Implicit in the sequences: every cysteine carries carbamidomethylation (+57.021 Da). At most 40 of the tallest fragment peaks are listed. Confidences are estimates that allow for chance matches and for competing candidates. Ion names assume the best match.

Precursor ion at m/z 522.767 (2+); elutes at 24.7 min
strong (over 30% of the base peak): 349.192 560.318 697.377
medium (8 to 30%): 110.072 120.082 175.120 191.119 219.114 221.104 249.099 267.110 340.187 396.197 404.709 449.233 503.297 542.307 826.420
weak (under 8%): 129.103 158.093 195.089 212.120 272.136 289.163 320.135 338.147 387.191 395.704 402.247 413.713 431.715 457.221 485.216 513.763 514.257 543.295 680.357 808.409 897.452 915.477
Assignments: 175.120 [y(1)] | 289.163 [y(2)] | 402.247 [y(3)] | 503.297 [y(4)] | 560.318 [y(5)] | 697.377 [y(6)] | 349.192 [y(6) 2+] | 826.420 [y(7)] | 413.713 [y(7) 2+] | 897.452 [y(8)] | 449.233 [y(8) 2+] | 219.114 [b(2)] | 485.216 [b(4)] | 158.093 [y(1)-NH3] | 272.136 [y(2)-NH3] | 542.307 [y(5)-H2O] | 543.295 [y(5)-NH3] | 680.357 [y(6)-NH3] | 340.187 [y(6)-H2O 2+] | 808.409 [y(7)-H2O] | 404.709 [y(7)-H2O 2+] | 191.119 [a(2)] | 457.221 [a(4)] | 513.763 [parent-H2O 2+] | 514.257 [parent-NH3 2+] | 195.089 [internal HG] | 249.099 [internal EH-H2O] | 267.110 [internal EH] | 320.135 [internal AEH-H2O] | 338.147 [internal AEH] | 110.072 [imm(H)] | 120.082 [imm(F)]
Sequence: FAEHGTLNR
Certainty: secure, 99%
Mods: none
Formula: C45H69N15O14
Intensity explained: 92%
Backbone bonds with an ion: 8 of 8
Source protein: Transcription factor E4F1 (E4F1, Q66K89)
Organism: Homo sapiens
Observed mass: 1043.519 Da

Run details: The material is from Homo sapiens. How were the ions fragmented? By HCD.